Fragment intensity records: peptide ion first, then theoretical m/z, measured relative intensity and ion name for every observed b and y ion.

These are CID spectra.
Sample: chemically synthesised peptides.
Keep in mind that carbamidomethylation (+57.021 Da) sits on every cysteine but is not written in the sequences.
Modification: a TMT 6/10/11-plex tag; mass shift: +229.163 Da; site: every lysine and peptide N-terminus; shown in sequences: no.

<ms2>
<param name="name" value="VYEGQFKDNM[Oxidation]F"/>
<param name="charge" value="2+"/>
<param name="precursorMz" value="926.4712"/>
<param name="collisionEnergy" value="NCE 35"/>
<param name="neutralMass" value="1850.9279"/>
<moz>713.393 770.414 621.345 843.932 1231.598 329.239 655.879 806.425 1523.704</moz>
<h>100.0 33.3 25.0 16.7 16.7 8.3 8.3 8.3 8.3</h>
<ann>"b8^2" "b9^2" "b3" "b10^2" "y8" "b1" "b7^2" "b5" "y10"</ann>
</ms2>

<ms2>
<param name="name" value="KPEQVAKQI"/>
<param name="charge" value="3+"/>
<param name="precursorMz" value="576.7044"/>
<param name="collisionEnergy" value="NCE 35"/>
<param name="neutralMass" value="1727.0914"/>
<moz>787.524 471.295 407.265 520.829 688.456 556.347 587.428 1141.678 294.218 617.418 734.976 915.582 394.266 571.343 813.523 458.295 522.816 941.582 260.160 342.744 344.731 684.481 1040.651 1044.625 1111.688</moz>
<h>100.0 65.9 50.0 45.5 45.5 34.1 31.8 31.8 29.6 23.9 17.0 17.0 5.7 4.5 4.5 3.4 3.4 3.4 2.3 2.3 2.3 2.3 2.3 2.3 2.3</h>
<ann>"y5" "b4^2" "b3^2" "b5^2" "y4" "b6^2" "b1" "y8" "b1^2" "y3" "b7^2" "y6" "y5^2" "y8^2" "b3" "y6^2" "y7^2" "b4" "y2" "b2^2" "y4^2" "b2" "b5" "y7" "b6"</ann>
</ms2>

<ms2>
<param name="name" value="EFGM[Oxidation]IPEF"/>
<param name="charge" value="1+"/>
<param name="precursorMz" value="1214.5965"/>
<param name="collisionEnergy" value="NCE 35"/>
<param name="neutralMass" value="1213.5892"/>
<moz>823.422 710.338 1049.517 563.303 506.281 856.391 359.213 392.182 920.475 709.323</moz>
<h>100.0 57.0 22.0 21.0 9.0 4.0 3.0 2.0 2.0 1.0</h>
<ann>"b5" "b4" "b7" "b3" "b2" "y7" "b1" "y3" "b6" "y6"</ann>
</ms2>

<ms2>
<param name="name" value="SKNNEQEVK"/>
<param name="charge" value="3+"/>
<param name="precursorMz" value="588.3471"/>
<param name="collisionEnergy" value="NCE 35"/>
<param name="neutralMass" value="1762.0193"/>
<moz>580.327 516.298 644.849 475.344 376.276 694.383 732.445 394.755 604.387 451.777 488.269 545.291 861.488 1031.589 317.202 337.734 723.919 788.503 902.546 431.248 975.531 1089.574 1387.758 674.460</moz>
<h>100.0 80.0 73.0 42.0 40.0 33.0 28.0 27.0 19.0 14.0 12.0 10.0 9.0 8.0 6.0 6.0 6.0 4.0 4.0 2.0 2.0 2.0 2.0 1.0</h>
<ann>"b6^2" "b5^2" "b7^2" "y2" "y1" "b8^2" "y4" "b3^2" "y3" "b4^2" "y6^2" "y7^2" "y5" "b5" "b1" "b2^2" "y8^2" "b3" "b4" "y5^2" "y6" "y7" "b8" "b2"</ann>
</ms2>

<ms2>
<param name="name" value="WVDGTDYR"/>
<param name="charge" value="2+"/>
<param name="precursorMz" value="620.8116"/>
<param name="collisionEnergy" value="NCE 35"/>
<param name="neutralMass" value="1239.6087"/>
<moz>338.182 903.441 630.345 611.278 416.250 515.318 825.374 726.305 788.414 1066.504 687.366</moz>
<h>100.0 89.0 39.0 18.0 6.0 5.0 3.0 2.0 2.0 2.0 1.0</h>
<ann>"y2" "b6" "b3" "y5" "b1" "b2" "y7" "y6" "b5" "b7" "b4"</ann>
</ms2>

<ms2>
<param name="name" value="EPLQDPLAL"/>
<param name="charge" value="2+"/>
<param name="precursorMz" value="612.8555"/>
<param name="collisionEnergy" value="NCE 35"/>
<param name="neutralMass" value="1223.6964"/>
<moz>812.435 866.498 359.213 413.276 528.303 697.408 569.350 1022.572 1093.609</moz>
<h>100.0 71.4 57.1 57.1 57.1 57.1 42.9 42.9 14.3</h>
<ann>"b5" "y8" "b1" "y4" "y5" "b4" "b3" "b7" "b8"</ann>
</ms2>

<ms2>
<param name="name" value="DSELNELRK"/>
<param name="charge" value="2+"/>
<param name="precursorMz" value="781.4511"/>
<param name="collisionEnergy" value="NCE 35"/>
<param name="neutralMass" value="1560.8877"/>
<moz>609.356 645.461 917.441 376.276 501.319 561.272 1217.705 1186.627 345.197 1001.630 593.817 674.356 788.399 888.546 432.229 532.377 1030.525 1130.673 774.503</moz>
<h>100.0 21.0 16.0 12.0 10.0 8.0 8.0 7.0 6.0 6.0 5.0 3.0 3.0 3.0 2.0 2.0 2.0 2.0 1.0</h>
<ann>"y8^2" "y3" "b6" "y1" "y6^2" "b3" "y8" "b8" "b1" "y6" "b8^2" "b4" "b5" "y5" "b2" "y2" "b7" "y7" "y4"</ann>
</ms2>

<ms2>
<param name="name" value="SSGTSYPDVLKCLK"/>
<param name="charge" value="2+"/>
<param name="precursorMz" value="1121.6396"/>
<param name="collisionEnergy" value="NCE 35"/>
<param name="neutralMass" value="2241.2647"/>
<moz>1430.880 1024.479 1218.801 649.390 812.399 1593.944 1006.648 963.542 715.944 934.005 376.276 1680.976 920.026 562.303 797.448 877.463 1236.631 1867.004 840.992 1333.828 1839.045 1926.077 489.360 461.256 1782.024 891.515 1753.919 404.234 909.452 1123.547 667.418</moz>
<h>100.0 96.0 83.0 38.0 37.0 34.0 30.0 18.0 17.0 16.0 14.0 14.0 13.0 12.0 12.0 11.0 11.0 9.0 8.0 6.0 6.0 6.0 5.0 4.0 4.0 3.0 3.0 2.0 2.0 2.0 1.0</h>
<ann>"y8" "b8" "y6" "y3" "b6" "y9" "y4" "y13^2" "y8^2" "b13^2" "y1" "y10" "y12^2" "b4" "b11^2" "b12^2" "b10" "b13" "y10^2" "y7" "y12" "y13" "y2" "b3" "y11" "y11^2" "b12" "b2" "b7" "b9" "y7^2"</ann>
</ms2>

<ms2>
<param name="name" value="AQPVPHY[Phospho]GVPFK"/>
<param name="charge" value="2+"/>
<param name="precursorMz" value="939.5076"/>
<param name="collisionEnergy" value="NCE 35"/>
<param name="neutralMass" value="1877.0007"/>
<moz>859.499 620.397 625.387 1253.628 376.276 1258.618 429.266 1449.749 627.318 776.487 1502.740 1156.575 430.253 678.339 719.465 676.852 1019.516 526.319 1352.697 751.873 301.207 1102.528 1355.671 523.344 789.408 629.813 1159.550 580.279 722.440</moz>
<h>100.0 76.0 73.0 52.0 43.0 38.0 35.0 26.0 22.0 21.0 18.0 14.0 11.0 11.0 11.0 10.0 10.0 8.0 8.0 7.0 6.0 5.0 5.0 4.0 4.0 3.0 3.0 2.0 2.0</h>
<ann>"b6" "y3" "b4" "y8" "y1" "b9" "b2" "y10" "y8^2" "y5" "b11" "y7" "b6^2" "b10^2" "y4" "y9^2" "y6" "b3" "y9" "b11^2" "b1" "b7" "b10" "y2" "y11^2" "b9^2" "b8" "b8^2" "b5"</ann>
</ms2>